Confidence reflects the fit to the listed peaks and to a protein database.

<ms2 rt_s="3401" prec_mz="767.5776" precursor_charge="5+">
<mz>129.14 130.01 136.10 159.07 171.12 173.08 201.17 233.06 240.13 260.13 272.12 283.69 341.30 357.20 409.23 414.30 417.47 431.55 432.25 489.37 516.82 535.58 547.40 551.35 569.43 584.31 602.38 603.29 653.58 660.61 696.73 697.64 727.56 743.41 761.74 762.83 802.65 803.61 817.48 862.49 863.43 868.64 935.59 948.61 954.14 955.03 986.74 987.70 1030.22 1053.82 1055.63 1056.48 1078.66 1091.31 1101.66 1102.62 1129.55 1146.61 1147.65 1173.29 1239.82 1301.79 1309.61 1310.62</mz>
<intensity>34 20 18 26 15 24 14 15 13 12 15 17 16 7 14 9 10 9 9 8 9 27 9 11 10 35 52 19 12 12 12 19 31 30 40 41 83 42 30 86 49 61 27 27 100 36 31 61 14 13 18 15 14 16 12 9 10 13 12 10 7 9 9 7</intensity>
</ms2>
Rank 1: RAVSTSPYLGSLSNGYAHPSGTALHYDDVPCVNGSLK (strong, 90%)
Modified residues: none | Molecular formula: C167H257N47O55S | Precursor mass error: +1.0 ppm | Explained intensity: 39% | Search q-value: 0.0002 | Organism: Mus musculus | Neutral mass: 3832.852 Da
Fragment assignments: y2 = 260.13 | y8 = 817.48 | y8^2 = 409.23 | y11 = 1146.61 | y12 = 1309.61 | y19^2 = 986.74 | y20^2 = 1055.63 | y21^2 = 1091.31 | y28^3 = 954.14 | b4 = 414.30 | b6 = 602.38 | b8 = 862.49 | b13^2 = 660.61 | b6-H2O = 584.31 | b11-H2O = 1101.66 | a1 or y1-H2O = 129.14 | y25^2 or b13-H2O = 1301.79 | Imm-Y = 136.10 | b6 M+1 = 603.29 | b8 M+1 = 863.43 | y12 M+1 = 1310.62

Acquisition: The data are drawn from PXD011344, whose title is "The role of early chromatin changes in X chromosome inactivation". The origin of the sample is Mus musculus. Conditions of this sample: strain: TX1072 female embryonic stem cell line or derived clone; material: embryonic stem cell nuclear extract; extract: anti-FLAG immunoprecipitation, on-bead digest. Enzyme: trypsin. Run on Orbitrap Fusion, fragmented with HCD. Fragments were measured at unit resolution, so match them within 0.5 m/z.